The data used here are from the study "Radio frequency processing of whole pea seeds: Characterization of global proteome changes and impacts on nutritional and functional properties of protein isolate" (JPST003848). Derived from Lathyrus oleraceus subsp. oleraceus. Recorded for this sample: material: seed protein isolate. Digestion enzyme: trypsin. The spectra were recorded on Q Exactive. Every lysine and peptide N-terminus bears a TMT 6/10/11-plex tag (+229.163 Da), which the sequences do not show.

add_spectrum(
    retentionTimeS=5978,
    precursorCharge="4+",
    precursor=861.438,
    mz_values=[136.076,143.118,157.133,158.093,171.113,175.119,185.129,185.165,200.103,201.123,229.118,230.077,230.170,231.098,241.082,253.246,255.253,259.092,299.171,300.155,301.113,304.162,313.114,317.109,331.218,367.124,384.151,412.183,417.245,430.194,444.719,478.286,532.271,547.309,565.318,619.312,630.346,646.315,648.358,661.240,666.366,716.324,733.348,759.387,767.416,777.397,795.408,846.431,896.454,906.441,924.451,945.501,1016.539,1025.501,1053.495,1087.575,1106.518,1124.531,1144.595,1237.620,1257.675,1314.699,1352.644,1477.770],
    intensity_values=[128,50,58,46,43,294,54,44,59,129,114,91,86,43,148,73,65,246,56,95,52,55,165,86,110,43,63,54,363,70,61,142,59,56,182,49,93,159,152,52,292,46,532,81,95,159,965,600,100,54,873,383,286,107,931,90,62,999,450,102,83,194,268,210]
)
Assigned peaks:
* 1124.531 = b8+
* 795.408 = b5+
* 1053.495 = b7+
* 924.451 = b6+
* 846.431 = y7+
* 733.348 = y6+
* 1144.595 = y11+
* 945.501 = y8+
* 417.245 = y3+
* 175.119 = y1+
* 666.366 = b4+
* 1016.539 = y9+
* 1352.644 = b10+
* 259.092 = internal EE
* 1477.770 = y14+
* 1314.699 = y13+
* 565.318 = b3+
* 646.315 = y5+
* 777.397 = b5-H2O+
* 648.358 = b4-H2O+
* 241.082 = internal EE-H2O
* 478.286 = b2+
* 201.123 = internal TV
* 136.076 = Y immonium
* 229.118 = internal ID
* 331.218 = b1+
* 1025.501 = a7+
* 1237.620 = b9+
* 896.454 = a6+
* 767.416 = a5+
* 300.155 = internal AID
* 230.077 = internal ND
* 1087.575 = y10+
* 230.170 = tag ion
* 317.109 = internal SND
* 1257.675 = y12+
* 430.194 = internal NDTV
* 1106.518 = b8-H2O+
* 532.271 = y4+
* 200.103 = internal GAA
* 157.133 = internal AI-CO
* 299.171 = internal LAN
* 547.309 = b3-H2O+
* 304.162 = y2+
* 906.441 = b6-H2O+
* 185.129 = internal AI
* 301.113 = internal AND
* 143.118 = internal GL-CO
* 716.324 = y6-NH3+
* 158.093 = y1-NH3+
* 231.098 = internal TE
* 171.113 = internal GL
Proposed peptide: TFSTEEEAIDLANDTVYGLGAAVISNDLER
Est. probability: 0.90
Chemical formula: C146[13C]4H237N36[15N]O55; From protein: Aminoaldehyde dehydrogenase 2, peroxisomal (AMADH2, Q93YB2); Position in protein: 403-432; Taxon: Pisum sativum; Measured neutral mass: 3441.723 Da; Order taken from the database: L11-V16